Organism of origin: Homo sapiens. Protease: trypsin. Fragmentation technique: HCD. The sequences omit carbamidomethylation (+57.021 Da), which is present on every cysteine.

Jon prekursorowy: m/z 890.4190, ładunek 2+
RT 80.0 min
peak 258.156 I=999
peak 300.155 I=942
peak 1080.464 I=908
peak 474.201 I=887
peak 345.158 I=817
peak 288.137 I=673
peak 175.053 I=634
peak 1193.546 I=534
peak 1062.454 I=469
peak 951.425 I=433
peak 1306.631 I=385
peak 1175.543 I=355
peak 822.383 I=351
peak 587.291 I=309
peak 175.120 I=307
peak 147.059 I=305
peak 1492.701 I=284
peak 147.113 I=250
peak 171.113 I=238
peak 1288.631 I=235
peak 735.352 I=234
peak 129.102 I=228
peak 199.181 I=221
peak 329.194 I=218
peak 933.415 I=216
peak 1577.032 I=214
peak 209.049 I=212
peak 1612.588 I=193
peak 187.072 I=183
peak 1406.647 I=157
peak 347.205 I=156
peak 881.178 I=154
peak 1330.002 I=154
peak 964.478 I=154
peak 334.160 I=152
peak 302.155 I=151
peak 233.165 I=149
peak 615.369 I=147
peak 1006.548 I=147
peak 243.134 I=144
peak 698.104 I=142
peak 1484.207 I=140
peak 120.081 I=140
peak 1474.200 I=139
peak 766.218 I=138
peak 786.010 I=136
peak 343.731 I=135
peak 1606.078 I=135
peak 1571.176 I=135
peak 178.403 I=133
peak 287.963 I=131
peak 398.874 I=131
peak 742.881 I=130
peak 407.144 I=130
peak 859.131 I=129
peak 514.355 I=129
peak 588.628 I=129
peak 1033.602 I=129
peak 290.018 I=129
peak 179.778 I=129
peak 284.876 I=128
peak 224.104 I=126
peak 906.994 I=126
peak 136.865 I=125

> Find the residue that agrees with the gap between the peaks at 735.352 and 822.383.
Taking the difference yields 87.031, in agreement with serine (S), residue mass 87.032.

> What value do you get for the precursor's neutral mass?
(m/z − 1.00728) × 2 = 1778.823 Da.

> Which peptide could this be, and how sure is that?
[+43.0058]-MLGELLEESQMEATR
Probability correct: 99%

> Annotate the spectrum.
175.120 (y1), 347.205 (y3), 735.352 (y6), 822.383 (y7), 951.425 (y8), 1080.464 (y9), 1193.546 (y10), 1306.631 (y11), 1492.701 (y13), 175.053 (b1), 288.137 (b2), 345.158 (b3), 474.201 (b4), 587.291 (b5), 258.156 (y2-18), 329.194 (y3-18), 933.415 (y8-18), 1062.454 (y9-18), 1175.543 (y10-18), 1288.631 (y11-18), 147.059 (a1), 171.113 (internal LG), 187.072 (internal GE), 243.134 (internal EL), 300.155 (internal LGE)

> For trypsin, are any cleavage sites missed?
There are none.